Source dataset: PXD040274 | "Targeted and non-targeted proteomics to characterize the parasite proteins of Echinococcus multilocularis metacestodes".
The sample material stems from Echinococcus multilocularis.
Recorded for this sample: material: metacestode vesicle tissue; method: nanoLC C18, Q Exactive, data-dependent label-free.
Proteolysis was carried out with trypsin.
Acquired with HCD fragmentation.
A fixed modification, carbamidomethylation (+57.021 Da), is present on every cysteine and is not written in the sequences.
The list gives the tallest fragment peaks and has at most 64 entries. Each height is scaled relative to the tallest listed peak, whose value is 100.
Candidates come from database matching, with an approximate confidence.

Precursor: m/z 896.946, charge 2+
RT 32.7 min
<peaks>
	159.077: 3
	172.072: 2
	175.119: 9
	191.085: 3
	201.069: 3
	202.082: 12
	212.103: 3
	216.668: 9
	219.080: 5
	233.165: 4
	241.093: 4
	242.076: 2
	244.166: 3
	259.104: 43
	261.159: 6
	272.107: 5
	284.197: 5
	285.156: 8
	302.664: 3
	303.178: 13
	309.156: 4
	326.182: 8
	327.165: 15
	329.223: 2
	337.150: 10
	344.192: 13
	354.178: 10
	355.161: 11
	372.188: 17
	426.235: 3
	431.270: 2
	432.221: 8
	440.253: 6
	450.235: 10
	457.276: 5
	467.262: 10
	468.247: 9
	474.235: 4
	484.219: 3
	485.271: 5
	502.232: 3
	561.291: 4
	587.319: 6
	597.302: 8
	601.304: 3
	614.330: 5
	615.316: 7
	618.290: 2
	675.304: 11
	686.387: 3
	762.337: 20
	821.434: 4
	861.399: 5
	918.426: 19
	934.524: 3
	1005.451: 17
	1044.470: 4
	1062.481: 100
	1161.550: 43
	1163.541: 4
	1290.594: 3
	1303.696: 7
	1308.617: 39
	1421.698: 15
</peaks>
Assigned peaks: 175.119 [y1], 303.178 [y3], 432.221 [y4], 618.290 [y6], 675.304 [y7], 762.337 [y8], 861.399 [y9], 918.426 [y10], 1005.451 [y11], 1062.481 [y12], 1161.550 [y13], 1308.617 [y14], 1421.698 [y15], 202.082 [b2], 259.104 [b3], 372.188 [b4], 485.271 [b5], 1044.470 [y12-H2O], 241.093 [b3-H2O], 242.076 [b3-NH3], 354.178 [b4-H2O], 355.161 [b4-NH3], 467.262 [b5-H2O], 468.247 [b5-NH3], 614.330 [b6-H2O], 615.316 [b6-NH3], 344.192 [a4], 457.276 [a5], 172.072 [internal NG], 233.165 [internal LF-CO], 261.159 [internal LF], 284.197 [internal GLL], 285.156 [internal NGL]
Interpretation: SNGLLFVGSGVSGGEEGAR 99%
Molecular formula: C75H121N23O28; Calculated mass: 1791.8751 Da; Share of listed intensity explained: 76%; Bonds covered: 15 of 18; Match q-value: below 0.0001; From protein: 6-phosphogluconate dehydrogenase, decarboxylating (EmuJ_000846400, A0A068Y8L0); Position in protein: 120-138; Precursor neutral mass: 1791.877 Da